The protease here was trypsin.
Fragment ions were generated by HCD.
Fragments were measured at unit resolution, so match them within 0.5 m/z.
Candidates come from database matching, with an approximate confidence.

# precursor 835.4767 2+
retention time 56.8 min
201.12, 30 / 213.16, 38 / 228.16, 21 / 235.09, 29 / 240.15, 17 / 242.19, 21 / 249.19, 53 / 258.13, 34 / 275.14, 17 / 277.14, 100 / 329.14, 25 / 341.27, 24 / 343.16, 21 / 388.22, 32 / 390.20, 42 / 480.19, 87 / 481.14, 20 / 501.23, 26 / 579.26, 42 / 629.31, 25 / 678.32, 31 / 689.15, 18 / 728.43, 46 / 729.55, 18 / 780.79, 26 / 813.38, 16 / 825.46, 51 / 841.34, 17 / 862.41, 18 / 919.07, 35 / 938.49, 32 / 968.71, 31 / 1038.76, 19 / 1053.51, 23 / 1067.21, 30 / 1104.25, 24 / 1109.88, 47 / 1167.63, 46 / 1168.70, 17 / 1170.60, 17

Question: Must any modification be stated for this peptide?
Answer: The answer is no.

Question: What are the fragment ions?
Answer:
* 228.16 = y2-H2O
* 249.19 = a2
* 277.14 = b2
* 390.20 = b3
* 480.19 = y4
* 481.14 = y4 13C
* 579.26 = y5
* 678.32 = y6
* 825.46 = y7
* 938.49 = y8
* 1053.51 = y9
* 1167.63 = y10
* 1168.70 = y10 13C

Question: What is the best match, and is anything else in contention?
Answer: IYILNDLFVVPHAR
Probability: 99%

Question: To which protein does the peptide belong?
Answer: Uncharacterized N-acetyltransferase YhfO (yhfO, O07614), residues 76 to 89.

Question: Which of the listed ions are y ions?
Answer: y4, y5, y6, y7, y8, y9 and y10.

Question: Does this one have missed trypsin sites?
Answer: No.

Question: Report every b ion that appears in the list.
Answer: b2 and b3.